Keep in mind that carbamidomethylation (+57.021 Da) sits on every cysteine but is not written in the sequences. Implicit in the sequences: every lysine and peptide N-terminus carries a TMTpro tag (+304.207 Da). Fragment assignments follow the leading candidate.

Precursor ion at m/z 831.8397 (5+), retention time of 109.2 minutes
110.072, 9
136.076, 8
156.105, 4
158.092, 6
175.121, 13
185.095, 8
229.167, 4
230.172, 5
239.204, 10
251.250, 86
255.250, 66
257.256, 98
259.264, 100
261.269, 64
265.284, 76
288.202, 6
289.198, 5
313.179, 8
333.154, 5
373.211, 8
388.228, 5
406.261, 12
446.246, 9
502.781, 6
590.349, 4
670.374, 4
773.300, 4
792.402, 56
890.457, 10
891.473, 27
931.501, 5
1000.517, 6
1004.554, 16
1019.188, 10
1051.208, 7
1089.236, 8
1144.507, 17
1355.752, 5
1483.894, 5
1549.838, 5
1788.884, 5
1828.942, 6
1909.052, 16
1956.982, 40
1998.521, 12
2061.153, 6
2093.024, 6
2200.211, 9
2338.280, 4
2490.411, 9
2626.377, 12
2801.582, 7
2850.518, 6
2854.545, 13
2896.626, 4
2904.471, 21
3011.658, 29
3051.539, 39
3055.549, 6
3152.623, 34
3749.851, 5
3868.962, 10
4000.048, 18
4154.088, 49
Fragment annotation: y1 = 175.121; y2 = 288.202; y10 = 1144.507; y13 = 1788.884; y15 = 1956.982; y22+++ = 1051.208; y28 = 3749.851; b1 = 406.261; b3 = 590.349; b5 = 792.402; b6 = 891.473; b7 = 1004.554; b18 = 2896.626; b19 = 3011.658; y1-NH3 = 158.092; immonium H = 110.072; immonium Y = 136.076
Possible sequences: {"TPSSDVLVFDYTKHPAKPDPSGECNPDLR": "fairly confident"}
Monoisotopic mass: 4154.1564 Da | Intensity explained: 22% | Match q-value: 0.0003 | Precursor neutral mass: 4154.162 Da | Order not shown by the fragments: P2-S3, S4-D5, V8-H14, P15-A16, K17-P18, P20-D27

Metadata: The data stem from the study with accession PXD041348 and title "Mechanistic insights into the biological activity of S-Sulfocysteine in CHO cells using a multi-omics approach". Sample organism: Cricetulus griseus. Sample details: run type: fraction series; strain: CHO-K1 GS; material: cells; extract: tryptic peptides, high pH reversed-phase fraction; fraction: fraction 3. The peptides result from digestion with trypsin. Tandem mass spectra were obtained on timsTOF Pro.